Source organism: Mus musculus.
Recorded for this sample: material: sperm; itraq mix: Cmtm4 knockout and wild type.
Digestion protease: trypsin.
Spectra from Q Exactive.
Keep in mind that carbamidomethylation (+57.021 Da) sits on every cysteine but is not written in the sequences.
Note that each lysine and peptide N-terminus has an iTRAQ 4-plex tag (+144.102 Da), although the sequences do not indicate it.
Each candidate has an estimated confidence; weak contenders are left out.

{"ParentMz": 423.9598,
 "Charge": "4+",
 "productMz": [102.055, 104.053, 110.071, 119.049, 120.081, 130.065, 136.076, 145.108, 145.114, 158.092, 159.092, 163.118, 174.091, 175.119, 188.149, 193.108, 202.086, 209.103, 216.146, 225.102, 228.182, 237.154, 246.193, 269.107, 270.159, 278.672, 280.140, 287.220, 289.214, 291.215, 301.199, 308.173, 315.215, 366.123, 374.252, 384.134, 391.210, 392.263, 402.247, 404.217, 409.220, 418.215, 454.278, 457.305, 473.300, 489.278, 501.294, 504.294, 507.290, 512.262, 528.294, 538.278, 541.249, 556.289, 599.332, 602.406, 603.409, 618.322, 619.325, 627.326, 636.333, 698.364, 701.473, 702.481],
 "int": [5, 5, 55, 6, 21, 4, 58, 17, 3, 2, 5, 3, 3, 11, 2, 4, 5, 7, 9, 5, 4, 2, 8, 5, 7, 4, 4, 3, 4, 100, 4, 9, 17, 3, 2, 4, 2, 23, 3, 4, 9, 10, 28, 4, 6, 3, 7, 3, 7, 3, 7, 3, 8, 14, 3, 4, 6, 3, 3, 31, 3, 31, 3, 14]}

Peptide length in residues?
Length: 12 residues.

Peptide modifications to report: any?
No.

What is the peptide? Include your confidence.
1. YTFAAHMDGTYK (0.90)

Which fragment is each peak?
M immonium at 104.053, H immonium at 110.071, F immonium at 120.081, Y immonium at 136.076, intact tag at 145.108, int AH at 209.103, int HM at 269.107, int AAH at 280.140, y1 at 291.215, b1 at 308.173, int HMD at 384.134, b2-H2O at 391.210, b2 at 409.220, b6++ at 418.215, y2 at 454.278, a3 at 528.294, b3-H2O at 538.278, b8++ at 541.249, b3 at 556.289, a4 at 599.332, b4 at 627.326, b5 at 698.364

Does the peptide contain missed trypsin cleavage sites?
None were missed.

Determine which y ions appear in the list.
y1 and y2.